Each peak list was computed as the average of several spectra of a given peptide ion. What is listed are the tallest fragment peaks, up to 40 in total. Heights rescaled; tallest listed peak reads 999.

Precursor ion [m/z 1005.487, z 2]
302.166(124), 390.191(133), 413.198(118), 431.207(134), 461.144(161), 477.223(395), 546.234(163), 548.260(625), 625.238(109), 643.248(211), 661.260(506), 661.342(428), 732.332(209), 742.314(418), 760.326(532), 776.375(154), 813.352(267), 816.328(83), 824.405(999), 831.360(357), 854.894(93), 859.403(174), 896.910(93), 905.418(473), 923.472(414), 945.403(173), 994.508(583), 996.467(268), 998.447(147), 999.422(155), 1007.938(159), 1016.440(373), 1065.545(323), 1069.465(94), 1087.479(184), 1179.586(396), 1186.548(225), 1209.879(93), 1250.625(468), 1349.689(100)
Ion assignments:
  390.191 y4+
  477.223 y5+
  548.260 y6+
  661.342 y7+
  824.405 y8+
  923.472 y9+
  994.508 y10+
  1065.545 y11+
  1179.586 y12+
  1250.625 y13+
  1349.689 y14+
  854.894 y17++
  905.418 y18++
  302.166 b3+
  431.207 b4+
  546.234 b5+
  661.260 b6+
  760.326 b7+
  831.360 b8+
  945.403 b9+
  1016.440 b10+
  1087.479 b11+
  1186.548 b12+
  896.910 y18-NH3++
  413.198 b4-H2O+
  643.248 b6-H2O+
  742.314 b7-H2O+
  813.352 b8-H2O+
  999.422 b10-NH3+
  1069.465 b11-H2O+
  732.332 a7+
  996.467 precursor-H2O++
  461.144 internal TEDD
First choice: TVTEDDVANAAVYLASDAGK, firm
Mods: none; Backbone bonds with an ion: 15 of 19; Order not shown by the fragments: T1-V2, D17-K20

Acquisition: Sample organism: Zea mays. Fragmentation method: CID.